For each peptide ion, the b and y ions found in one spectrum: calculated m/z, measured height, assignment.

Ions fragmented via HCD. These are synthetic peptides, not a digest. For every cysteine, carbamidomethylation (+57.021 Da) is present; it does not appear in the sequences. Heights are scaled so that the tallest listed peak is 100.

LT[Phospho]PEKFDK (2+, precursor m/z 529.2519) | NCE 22
147.113: 10 y1
262.140: 3 y2
295.105: 64 b2
382.203: 25 y6^2+
409.208: 5 y3
472.710: 8 y7^2+
521.201: 3 b4
537.303: 5 y4
763.398: 100 y6
911.391: 8 b7

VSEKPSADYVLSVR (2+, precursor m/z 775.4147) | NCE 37
175.119: 9 y1
187.108: 5 b2
274.187: 2 y2
361.219: 4 y3
474.303: 4 y4
553.796: 4 y10^2+
573.372: 3 y5
617.843: 5 y11^2+
736.435: 27 y6
851.462: 6 y7
922.499: 6 y8
1009.531: 14 y9
1106.584: 100 y10
1234.679: 3 y11
1363.722: 1 y12

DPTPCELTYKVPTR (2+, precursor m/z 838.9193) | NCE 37
175.119: 16 y1
213.087: 41 b2
314.135: 33 b3
373.219: 81 y3
472.288: 31 y4
489.293: 3 y8^2+
553.814: 1 y9^2+
600.383: 28 y5
633.829: 20 y10^2+
682.356: 83 y11^2+
732.879: 9 y12^2+
763.446: 43 y6
781.406: 2 y13^2+
864.494: 66 y7
977.578: 46 y8
1106.620: 43 y9
1266.651: 33 y10
1363.704: 100 y11
1464.752: 7 y12

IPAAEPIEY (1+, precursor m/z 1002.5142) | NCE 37
182.081: 11 y1
211.144: 100 b2
282.181: 38 b3
311.124: 11 y2
353.218: 38 b4
424.208: 5 y3
482.261: 26 b5
521.261: 25 y4
579.314: 13 b6
692.398: 1 b7

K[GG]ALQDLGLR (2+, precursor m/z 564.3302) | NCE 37
175.119: 15 y1
288.203: 2 y2
314.182: 11 b2
345.224: 13 y3
427.266: 13 b3
458.309: 51 y4
555.325: 2 b4
573.336: 27 y5
670.352: 1 b5
701.394: 40 y6
814.478: 100 y7
885.515: 65 y8

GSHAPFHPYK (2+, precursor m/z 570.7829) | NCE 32
147.113: 55 y1
282.120: 83 b3
310.176: 19 y2
353.157: 51 b4
367.672: 17 b7^2+
407.229: 77 y3
497.730: 9 b9^2+
498.756: 25 y8^2+
544.288: 14 y4
597.278: 5 b6
734.337: 27 b7
788.409: 100 y6
859.446: 50 y7
994.453: 5 b9

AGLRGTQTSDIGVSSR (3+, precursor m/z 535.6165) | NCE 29
175.119: 2 y1
262.151: 2 y2
309.682: 4 y6^2+
342.693: 3 b7^2+
349.183: 16 y3
393.217: 5 b8^2+
398.251: 2 b4
448.251: 15 y4
494.246: 20 b10^2+
505.273: 100 y5
550.788: 1 b11^2+
556.320: 5 b6
579.299: 2 b12^2+
618.357: 23 y6
684.379: 17 b7
733.384: 24 y7
767.403: 4 y15^2+
785.426: 6 b8
820.416: 13 y8
872.458: 3 b9
921.464: 5 y9
987.485: 36 b10
1157.591: 2 b12

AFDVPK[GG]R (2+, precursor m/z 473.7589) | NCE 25
175.119: 9 y1
219.113: 22 b2
334.140: 56 b3
433.208: 12 b4
438.240: 12 y6^2+
514.310: 100 y3
613.378: 20 y4
728.405: 87 y5